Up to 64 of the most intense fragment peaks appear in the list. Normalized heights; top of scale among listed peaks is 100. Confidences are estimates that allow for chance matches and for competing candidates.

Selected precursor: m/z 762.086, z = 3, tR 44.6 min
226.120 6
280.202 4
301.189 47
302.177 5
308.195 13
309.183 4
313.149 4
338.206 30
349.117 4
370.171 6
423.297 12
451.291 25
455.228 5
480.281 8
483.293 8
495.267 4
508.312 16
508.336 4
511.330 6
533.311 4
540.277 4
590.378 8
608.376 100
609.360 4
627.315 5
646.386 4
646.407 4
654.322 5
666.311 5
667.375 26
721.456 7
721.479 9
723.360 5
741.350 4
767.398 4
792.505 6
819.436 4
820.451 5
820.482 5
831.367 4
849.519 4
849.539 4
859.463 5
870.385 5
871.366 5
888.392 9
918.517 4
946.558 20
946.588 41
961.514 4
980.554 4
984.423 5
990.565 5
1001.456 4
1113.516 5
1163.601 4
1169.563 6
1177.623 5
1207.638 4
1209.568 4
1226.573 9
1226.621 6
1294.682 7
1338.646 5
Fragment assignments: y3 at 301.189; y5 at 511.330; y6 at 608.376; y7 at 721.456; y8 at 792.505; y9 at 849.519; y10 at 946.558; y13 at 1207.638; y14 at 1294.682; b3 at 338.206; b4 at 451.291; b5 at 508.312; b8 at 820.451; b10 at 990.565; b14 at 1338.646; b9-H2O at 859.463; a4 at 423.297; internal-PGA at 226.120; internal-LPP at 308.195; internal-PNT at 313.149; internal-SGGM[Oxidation] at 349.117; internal-GPNT at 370.171; internal-PGALPP at 533.311
Top candidate: [Gln->pyro-Glu]-QILLGPNTGLSGGM[Oxidation]PGALPPLPGK [high]
Formula: C103H170N26O30S
Monoisotopic mass: 2283.2297 Da
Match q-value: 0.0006
Taxon: Mus musculus
Order not fixed by the main ion series: Q1-L3, P6-T8, G9-L10, G12-M14, P20-L21, P22-K24

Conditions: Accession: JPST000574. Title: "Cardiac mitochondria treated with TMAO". Sample origin: Mus musculus. Digested with trypsin. The mass spectrometer was TripleTOF 5600.